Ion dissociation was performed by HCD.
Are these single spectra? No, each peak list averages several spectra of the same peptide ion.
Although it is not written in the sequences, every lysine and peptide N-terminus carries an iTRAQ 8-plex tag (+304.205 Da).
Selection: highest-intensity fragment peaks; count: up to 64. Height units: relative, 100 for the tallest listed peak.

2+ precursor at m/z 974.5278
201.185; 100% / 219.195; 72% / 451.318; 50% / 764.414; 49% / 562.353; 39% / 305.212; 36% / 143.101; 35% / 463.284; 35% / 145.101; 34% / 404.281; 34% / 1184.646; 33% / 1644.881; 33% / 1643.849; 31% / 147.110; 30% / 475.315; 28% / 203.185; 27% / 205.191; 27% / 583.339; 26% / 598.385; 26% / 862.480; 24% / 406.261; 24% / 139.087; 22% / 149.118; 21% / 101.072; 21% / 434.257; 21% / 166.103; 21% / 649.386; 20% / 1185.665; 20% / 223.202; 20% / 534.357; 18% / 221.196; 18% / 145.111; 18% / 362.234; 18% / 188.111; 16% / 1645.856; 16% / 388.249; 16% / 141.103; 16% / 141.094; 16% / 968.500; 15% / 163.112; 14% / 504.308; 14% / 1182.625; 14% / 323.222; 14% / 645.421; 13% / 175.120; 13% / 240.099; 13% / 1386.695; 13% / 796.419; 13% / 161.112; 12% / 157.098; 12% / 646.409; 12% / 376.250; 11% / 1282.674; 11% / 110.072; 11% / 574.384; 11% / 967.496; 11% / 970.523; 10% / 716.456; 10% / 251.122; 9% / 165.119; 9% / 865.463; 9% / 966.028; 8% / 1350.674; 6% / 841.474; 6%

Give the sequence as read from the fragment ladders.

Taking the precursor at m/z 974.5278 with its charge of 2+, we get a neutral mass of 1947.041 Da.

Start at 19.018 (water plus a proton) and follow the y series from the C-terminus:
y1 451.318: +432.300 = K(+304.21)
y2 598.385: +147.067 = F
y4 841.474: +243.089 = tentatively D + Q, or E + N, or G + W, order unknown
y5 970.523: +129.049 = E
y7 1184.646: +214.123 = tentatively L/I + T, order unknown
y9 1386.695: +202.049 = tentatively D + S, order unknown
Step from the final y ion to the whole peptide (MH+): 561.35 = tentatively R + T, after taking off the terminal +304.21, order unknown

b series, read from the N-terminus, starting from a proton (1.007):
b1 406.261: +405.254 = T with the terminal +304.21
b2 463.284: +57.023 = G
b3 562.353: +99.069 = V
b4 649.386: +87.033 = S
b5 764.414: +115.028 = a mass that would fit D
b6 865.463: +101.049 = T
b 1350.674: +485.211 = a gap that this step does not resolve
Going from the last b ion to the whole peptide (MH+ minus water): 579.36 = tentatively F + K(+304.21), order unknown

The complement of y 970.523 lies 113.07 from b 865.463: L/I

Result: TGVS[gap 115.028]TLE[gap 243.089]FK, incomplete where a mass is shown. Each L may be isoleucine.

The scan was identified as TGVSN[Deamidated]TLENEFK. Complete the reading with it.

- N[Deamidated]: calculated 115.027, observed 115.028
- NE: calculated 243.086, observed 243.089
The peptide's calculated mass is 1947.041 Da.

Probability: 99%
Peak annotations: {"451.32": "y1+", "598.39": "y2+", "841.47": "y4+", "970.52": "y5+", "1184.65": "y7+", "1386.70": "y9+", "406.26": "b1+", "463.28": "b2+", "562.35": "b3+", "649.39": "b4+", "764.41": "b5+", "865.46": "b6+", "1350.67": "b10+", "534.36": "a3+", "966.03": "prec-NH3++", "305.21": "tag ion", "1185.67": "y7+ iso1"}